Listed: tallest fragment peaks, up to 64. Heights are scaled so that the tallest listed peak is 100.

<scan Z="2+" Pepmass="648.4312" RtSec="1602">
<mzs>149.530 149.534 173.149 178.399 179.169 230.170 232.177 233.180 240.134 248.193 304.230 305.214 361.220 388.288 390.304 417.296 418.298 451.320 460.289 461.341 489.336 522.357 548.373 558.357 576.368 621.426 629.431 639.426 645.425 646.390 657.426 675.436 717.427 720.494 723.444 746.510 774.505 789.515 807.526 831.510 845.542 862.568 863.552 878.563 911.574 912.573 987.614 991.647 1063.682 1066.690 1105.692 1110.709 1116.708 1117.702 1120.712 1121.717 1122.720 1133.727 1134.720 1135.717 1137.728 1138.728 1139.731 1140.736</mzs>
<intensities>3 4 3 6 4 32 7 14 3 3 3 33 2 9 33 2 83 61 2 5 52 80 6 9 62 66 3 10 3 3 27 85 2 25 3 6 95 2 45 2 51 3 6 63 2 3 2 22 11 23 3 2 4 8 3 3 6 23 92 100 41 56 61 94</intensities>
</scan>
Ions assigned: 774.505 -> b5 | 675.436 -> b4 | 418.298 -> b1 | 522.357 -> y2 | 621.426 -> y3 | 878.563 -> y6 | 576.368 -> b3 | 451.320 -> y1 | 489.336 -> b2 | 845.542 -> b6 | 807.526 -> y5 | 305.214 -> cleaved tag | 390.304 -> a1 | 657.426 -> b4-18 | 720.494 -> y4 | 639.426 -> parent-18^2 | 558.357 -> b3-18 | 746.510 -> a5 | 548.373 -> a3 | 461.341 -> a2 | 789.515 -> y5-18
Best candidate: (+304.21)-LASVVAK(+304.21) - 99%
PTMs: a TMTpro tag on the N-terminus and a TMTpro tag on K7; Elemental formula: C47[13C]14H108N10[15N]4O15; Calculated mass: 1294.8470 Da; Precursor mass error: +0.7 ppm; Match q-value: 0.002; From protein: Large ribosomal subunit protein uL13A (RPL16A, P26784); Species: Saccharomyces cerevisiae; Neutral mass: 1294.848 Da

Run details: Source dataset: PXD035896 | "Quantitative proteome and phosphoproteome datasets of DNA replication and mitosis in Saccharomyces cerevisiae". Organism of origin: Saccharomyces cerevisiae. Experimental condition: strain: W303; material: cells; genotype: wild type; medium: YEPD (yeast extract, peptone, glucose); method: TMT isobaric labelling. Digestion was done with trypsin. Fragmentation was carried out by HCD.